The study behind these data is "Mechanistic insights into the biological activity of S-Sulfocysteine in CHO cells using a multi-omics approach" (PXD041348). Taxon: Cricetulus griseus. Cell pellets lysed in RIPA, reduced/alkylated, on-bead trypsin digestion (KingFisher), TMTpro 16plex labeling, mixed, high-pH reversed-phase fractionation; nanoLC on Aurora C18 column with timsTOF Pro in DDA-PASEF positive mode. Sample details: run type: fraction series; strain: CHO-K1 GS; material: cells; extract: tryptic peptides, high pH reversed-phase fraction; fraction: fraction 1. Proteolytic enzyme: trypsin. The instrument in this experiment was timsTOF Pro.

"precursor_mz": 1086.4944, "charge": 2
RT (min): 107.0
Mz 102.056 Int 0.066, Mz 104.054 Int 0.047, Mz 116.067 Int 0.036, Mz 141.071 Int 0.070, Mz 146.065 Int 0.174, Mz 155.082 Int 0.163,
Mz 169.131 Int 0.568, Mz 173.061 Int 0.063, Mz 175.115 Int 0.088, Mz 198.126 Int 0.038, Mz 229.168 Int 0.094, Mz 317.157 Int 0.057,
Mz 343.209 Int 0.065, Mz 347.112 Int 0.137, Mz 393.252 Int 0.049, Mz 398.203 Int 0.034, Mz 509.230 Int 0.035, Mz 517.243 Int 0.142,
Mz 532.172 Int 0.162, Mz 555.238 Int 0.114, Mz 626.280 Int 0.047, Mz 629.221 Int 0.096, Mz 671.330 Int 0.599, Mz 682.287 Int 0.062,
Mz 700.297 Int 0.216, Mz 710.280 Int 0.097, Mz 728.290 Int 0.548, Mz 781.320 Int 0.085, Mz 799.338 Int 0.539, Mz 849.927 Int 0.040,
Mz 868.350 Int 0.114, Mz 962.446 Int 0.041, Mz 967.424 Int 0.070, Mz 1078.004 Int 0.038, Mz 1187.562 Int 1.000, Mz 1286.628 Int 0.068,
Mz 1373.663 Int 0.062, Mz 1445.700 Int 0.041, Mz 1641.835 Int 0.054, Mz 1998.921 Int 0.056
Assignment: (ac)-MEGDGPVASVPQYQPAC(cam)PAR - firm
Error: -1.5 ppm; Intensity explained: 73%; Protein match: Protein N-terminal glutamine amidohydrolase (LOC103158908, A0A3L7IR54); Species: Cricetulus griseus; Residues whose order the peaks leave open: E2-G5, P11-Q12, Y13-Q14, P15-C17, P18-R20
Identified fragments:
102.056,Imm-E
104.054,Imm-M
146.065,a1
155.082,int(GP)
343.209,y3
517.243,int(PQYQ)
532.172,b5
629.221,b6
671.330,y6
700.297,a7
710.280,b7-H2O
728.290,b7
781.320,b8-H2O
799.338,b8
868.350,b9-H2O
962.446,y8
967.424,b10-H2O
1187.562,y10
1286.628,y11
1373.663,y12
1998.921,y19